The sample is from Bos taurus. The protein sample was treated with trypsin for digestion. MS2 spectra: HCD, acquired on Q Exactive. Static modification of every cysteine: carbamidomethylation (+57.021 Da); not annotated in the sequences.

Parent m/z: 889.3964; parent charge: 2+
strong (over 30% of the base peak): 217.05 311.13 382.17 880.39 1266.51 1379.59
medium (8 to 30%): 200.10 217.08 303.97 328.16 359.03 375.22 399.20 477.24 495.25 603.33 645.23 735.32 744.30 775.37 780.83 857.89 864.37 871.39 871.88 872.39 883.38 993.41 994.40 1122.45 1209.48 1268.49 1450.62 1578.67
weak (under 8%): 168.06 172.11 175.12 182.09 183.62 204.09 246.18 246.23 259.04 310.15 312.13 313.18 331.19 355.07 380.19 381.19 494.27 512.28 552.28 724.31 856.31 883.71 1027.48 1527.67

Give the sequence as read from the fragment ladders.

For the precursor at m/z 889.3964 in charge state 2+, the neutral mass is 1776.778 Da.

The y-ion series, read from the C-terminus, with a start of 19.018 (water plus a proton):
y1 175.12: +156.10 = R
y 477.24: +302.12 = a gap (residues unknown)
y 735.32: +258.08 = a mass that would fit E + E
y 864.37: +129.05 = E
y 993.41: +129.04 = E
y 1122.45: +129.04 = E
y 1209.48: +87.03 = S
y 1266.51: +57.03 = G
y 1379.59: +113.08 = L/I
y 1450.62: +71.03 = A
y 1578.67: +128.05 = Q
Final y -> MH+: 199.12 = a gap that fits A + K, or A + Q (order open)

b ladder, starting at 1.007 for a proton, read from the N-terminus:
b2 200.10: +199.09 = a gap that fits A + Q (order open)
b3 328.16: +128.06 = Q
b4 399.20: +71.04 = A
b5 512.28: +113.08 = L/I

Combined: [199.09]QALGSEEE[258.08][302.12]R. These steps give only the mass of each gap. Read L as L or I.

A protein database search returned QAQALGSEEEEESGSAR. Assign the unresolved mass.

The gap of 199.09 is QA, calculated 199.096.
The gap of 258.08 is EE, calculated 258.085.
The gap of 302.12 is SGSA, calculated 302.123.
The whole peptide comes to 1776.776 Da, against 1776.778 measured.

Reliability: 0.99
Peaks accounted for: {"172.11": "a2", "175.12": "y1", "182.09": "b2-18", "200.10": "b2", "217.08": "int SE", "310.15": "b3-18", "311.13": "b3-17", "313.18": "int QAL", "328.16": "b3", "381.19": "b4-18", "382.17": "b4-17", "399.20": "b4", "477.24": "y5", "494.27": "b5-18", "495.25": "b5-17", "512.28": "b5", "552.28": "b6-17", "735.32": "y7", "864.37": "y8", "880.39": "prec-18^2", "993.41": "y9", "1122.45": "y10", "1209.48": "y11", "1266.51": "y12", "1379.59": "y13", "1450.62": "y14", "1578.67": "y15"}